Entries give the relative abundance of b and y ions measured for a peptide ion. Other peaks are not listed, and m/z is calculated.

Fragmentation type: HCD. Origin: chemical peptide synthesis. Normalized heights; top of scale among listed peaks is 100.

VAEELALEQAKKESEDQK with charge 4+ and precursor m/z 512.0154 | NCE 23
mass=147.113, h=6, assignment=y1
mass=171.113, h=47, assignment=b2
mass=300.155, h=6, assignment=b3
mass=429.198, h=9, assignment=b4
mass=440.553, h=5, assignment=y11³⁺
mass=478.247, h=18, assignment=y12³⁺
mass=496.256, h=7, assignment=y8²⁺
mass=501.926, h=27, assignment=y13³⁺
mass=531.775, h=9, assignment=y9²⁺
mass=539.621, h=15, assignment=y14³⁺
mass=542.282, h=8, assignment=b5
mass=582.635, h=12, assignment=y15³⁺
mass=595.804, h=29, assignment=y10²⁺
mass=613.319, h=16, assignment=b6
mass=625.650, h=86, assignment=y16³⁺
mass=649.329, h=100, assignment=y17³⁺
mass=660.326, h=50, assignment=y11²⁺
mass=716.868, h=47, assignment=y12²⁺
mass=726.403, h=5, assignment=b7
mass=752.386, h=40, assignment=y13²⁺
mass=808.928, h=30, assignment=y14²⁺
mass=873.449, h=24, assignment=y15²⁺

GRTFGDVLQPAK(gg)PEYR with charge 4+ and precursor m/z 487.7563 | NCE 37
mass=158.092, h=2, assignment=b3²⁺
mass=175.119, h=10, assignment=y1
mass=214.130, h=3, assignment=b2
mass=282.642, h=5, assignment=y4²⁺
mass=315.178, h=3, assignment=b3
mass=317.651, h=1, assignment=b6²⁺
mass=338.182, h=35, assignment=y2
mass=367.185, h=1, assignment=b7²⁺
mass=403.711, h=4, assignment=y5²⁺
mass=439.230, h=1, assignment=y6²⁺
mass=462.246, h=3, assignment=b4
mass=467.225, h=5, assignment=y3
mass=487.756, h=24, assignment=y7²⁺
mass=519.267, h=7, assignment=b5
mass=564.278, h=83, assignment=y4
mass=634.294, h=100, assignment=b6
mass=733.363, h=33, assignment=b7
mass=806.416, h=13, assignment=y5
mass=846.447, h=10, assignment=b8
mass=877.453, h=18, assignment=y6
mass=974.505, h=17, assignment=y7

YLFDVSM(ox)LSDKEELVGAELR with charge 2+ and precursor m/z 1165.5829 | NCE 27
mass=545.304, h=100, assignment=y5
mass=896.461, h=50, assignment=y16²⁺
mass=1027.509, h=50, assignment=y18²⁺
mass=1143.637, h=100, assignment=y10
mass=1345.696, h=50, assignment=y12

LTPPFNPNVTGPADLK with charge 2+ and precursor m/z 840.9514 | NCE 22
mass=670.356, h=1, assignment=b6
mass=733.886, h=100, assignment=y14²⁺
mass=784.409, h=1, assignment=y15²⁺
mass=1011.547, h=2, assignment=y10

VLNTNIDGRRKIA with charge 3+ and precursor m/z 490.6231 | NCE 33
mass=203.139, h=1, assignment=y2
mass=213.160, h=7, assignment=b2
mass=350.732, h=11, assignment=y6²⁺
mass=521.809, h=3, assignment=y9²⁺
mass=572.333, h=12, assignment=y10²⁺
mass=629.355, h=100, assignment=y11²⁺
mass=685.897, h=39, assignment=y12²⁺
mass=700.458, h=2, assignment=y6

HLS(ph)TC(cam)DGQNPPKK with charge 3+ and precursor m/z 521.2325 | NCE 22
mass=147.113, h=23, assignment=y1
mass=235.160, h=27, assignment=y4²⁺
mass=251.150, h=27, assignment=b2
mass=275.208, h=4, assignment=y2
mass=292.182, h=19, assignment=y5²⁺
mass=340.117, h=4, assignment=b5²⁺
mass=356.211, h=4, assignment=y6²⁺
mass=372.261, h=13, assignment=y3
mass=384.722, h=73, assignment=y7²⁺
mass=397.631, h=8, assignment=b6²⁺
mass=426.141, h=17, assignment=b7²⁺
mass=442.235, h=10, assignment=y8²⁺
mass=469.313, h=100, assignment=y4
mass=490.171, h=13, assignment=b8²⁺
mass=519.196, h=8, assignment=b4
mass=547.192, h=25, assignment=b9²⁺
mass=572.774, h=15, assignment=y10²⁺
mass=583.356, h=54, assignment=y5
mass=656.274, h=22, assignment=y11²⁺
mass=679.227, h=16, assignment=b5
mass=708.292, h=5, assignment=b12²⁺
mass=711.415, h=6, assignment=y6
mass=712.816, h=11, assignment=y12²⁺
mass=768.436, h=14, assignment=y7
mass=794.254, h=53, assignment=b6
mass=851.275, h=16, assignment=b7
mass=883.463, h=14, assignment=y8
mass=979.334, h=25, assignment=b8
mass=1093.377, h=23, assignment=b9